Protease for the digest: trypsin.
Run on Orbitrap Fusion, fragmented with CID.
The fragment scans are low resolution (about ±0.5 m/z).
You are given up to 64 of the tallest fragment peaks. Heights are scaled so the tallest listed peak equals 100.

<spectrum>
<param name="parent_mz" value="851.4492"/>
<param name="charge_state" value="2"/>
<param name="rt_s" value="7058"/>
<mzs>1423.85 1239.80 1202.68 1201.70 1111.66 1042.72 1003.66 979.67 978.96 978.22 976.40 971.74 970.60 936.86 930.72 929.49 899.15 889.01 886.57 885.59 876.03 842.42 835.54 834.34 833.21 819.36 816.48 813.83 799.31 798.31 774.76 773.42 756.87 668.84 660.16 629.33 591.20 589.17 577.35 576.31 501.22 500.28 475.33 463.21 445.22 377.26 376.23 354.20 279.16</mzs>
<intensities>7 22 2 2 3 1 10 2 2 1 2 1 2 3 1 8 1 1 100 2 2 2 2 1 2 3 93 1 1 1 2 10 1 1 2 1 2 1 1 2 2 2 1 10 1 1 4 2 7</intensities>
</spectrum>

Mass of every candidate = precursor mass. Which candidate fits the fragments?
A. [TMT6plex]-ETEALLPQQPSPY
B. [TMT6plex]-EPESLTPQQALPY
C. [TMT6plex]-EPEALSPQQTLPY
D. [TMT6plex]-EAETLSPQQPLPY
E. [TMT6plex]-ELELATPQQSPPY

A ([TMT6plex]-ETEALLPQQPSPY). Matching b and y ions: 13 for A, 8 for B, 2 for C, 7 for D and 9 for E.

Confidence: very high, 99%
Peak assignments:
279.16  y2
463.21  y4
591.20  y5
773.42  b5
816.48  y7
842.42  precursor-H2O^2
886.57  b6
929.49  y8
1111.66  b8
1239.80  b9
1423.85  b11